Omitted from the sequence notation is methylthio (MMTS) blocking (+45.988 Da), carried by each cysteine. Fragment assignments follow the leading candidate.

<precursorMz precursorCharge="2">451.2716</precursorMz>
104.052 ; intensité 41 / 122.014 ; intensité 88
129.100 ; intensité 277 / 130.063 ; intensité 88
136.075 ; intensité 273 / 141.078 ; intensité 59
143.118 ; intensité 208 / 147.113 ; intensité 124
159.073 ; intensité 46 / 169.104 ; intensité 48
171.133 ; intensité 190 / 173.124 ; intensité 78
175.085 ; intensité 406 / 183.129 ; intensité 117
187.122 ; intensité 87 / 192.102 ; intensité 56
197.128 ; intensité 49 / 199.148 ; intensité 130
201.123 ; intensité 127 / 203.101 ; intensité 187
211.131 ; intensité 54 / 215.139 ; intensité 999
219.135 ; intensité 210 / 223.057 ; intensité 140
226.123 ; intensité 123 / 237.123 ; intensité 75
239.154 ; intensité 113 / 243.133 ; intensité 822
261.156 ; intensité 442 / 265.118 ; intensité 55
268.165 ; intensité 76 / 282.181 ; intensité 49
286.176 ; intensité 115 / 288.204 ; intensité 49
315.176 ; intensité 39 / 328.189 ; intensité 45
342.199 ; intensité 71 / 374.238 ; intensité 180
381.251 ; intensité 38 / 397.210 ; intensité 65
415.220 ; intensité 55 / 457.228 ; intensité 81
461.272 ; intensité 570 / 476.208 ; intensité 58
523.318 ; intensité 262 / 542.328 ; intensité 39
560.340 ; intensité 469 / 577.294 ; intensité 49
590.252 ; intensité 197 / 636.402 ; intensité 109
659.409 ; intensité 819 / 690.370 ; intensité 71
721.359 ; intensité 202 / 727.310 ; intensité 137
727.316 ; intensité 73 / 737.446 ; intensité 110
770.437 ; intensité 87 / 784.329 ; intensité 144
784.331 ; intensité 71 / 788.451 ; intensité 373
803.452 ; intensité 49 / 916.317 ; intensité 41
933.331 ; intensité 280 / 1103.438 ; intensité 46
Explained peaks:
147.113: y1
201.123: SL internal
215.139: a2
243.133: b2
261.156: y2
268.165: VVS-H2O internal
286.176: VVS internal
328.189: EVV internal
342.199: b3
374.238: y3
415.220: EVVS internal
461.272: y4
542.328: y5-H2O
560.340: y5
659.409: y6
770.437: y7-H2O
788.451: y7
Candidates, best first: {"LEVVSLNK": 0.99}
Share of listed intensity explained: 50%
Cleavages seen: 7 of 7
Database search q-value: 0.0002
Observed mass: 900.529 Da
Likely co-fragmented peptide: TCGLCGHNDGER (3+), giving y4 476.208, y5 590.252, y6 727.310, y7 784.331, y8 933.331, y10 1103.438

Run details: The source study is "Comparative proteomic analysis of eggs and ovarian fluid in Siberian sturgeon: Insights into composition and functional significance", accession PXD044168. Biological source: Acipenser baerii. The protease here was trypsin. Spectra from Orbitrap Exploris 480.